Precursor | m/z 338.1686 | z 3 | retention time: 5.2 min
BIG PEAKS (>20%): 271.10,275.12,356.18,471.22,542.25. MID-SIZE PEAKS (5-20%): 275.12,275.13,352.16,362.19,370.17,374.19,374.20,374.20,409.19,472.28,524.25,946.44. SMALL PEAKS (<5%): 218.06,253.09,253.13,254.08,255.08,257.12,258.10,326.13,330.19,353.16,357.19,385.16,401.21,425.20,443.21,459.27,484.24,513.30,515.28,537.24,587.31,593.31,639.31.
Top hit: HHVPATVDH
Assignment confidence: 99%
Other possibilities: none
Elemental formula: C44H65N15O13
Explained intensity: 66%
Bonds covered: 6 of 8
Protein match: Probable glycine dehydrogenase (decarboxylating) subunit 1 (gcvPA, Q9A353)
Protein positions: 79-87
Observed mass: 1011.484 Da
Termini: one end was not made by the enzyme
Order taken from the database: D8-H9
Peaks accounted for:
ion	m/z
y2-H2O+	253.09
b2-H2O+	257.12
y2+	271.10
b2+	275.12
y3-H2O+	352.16
b3-H2O+	356.18
y3+	370.17
b3+	374.20
y4+	471.22
int PATVD	484.24
y5-H2O+	524.25
y5+	542.25
y6+	639.31

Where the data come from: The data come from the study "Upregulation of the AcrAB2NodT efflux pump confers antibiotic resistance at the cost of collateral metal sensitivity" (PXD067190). The specimen is from Caulobacter vibrioides. Recorded for this sample: material: whole cells (total protein fraction). Peptides were produced with trypsin as the protease. What were the spectra measured on? timsTOF Pro.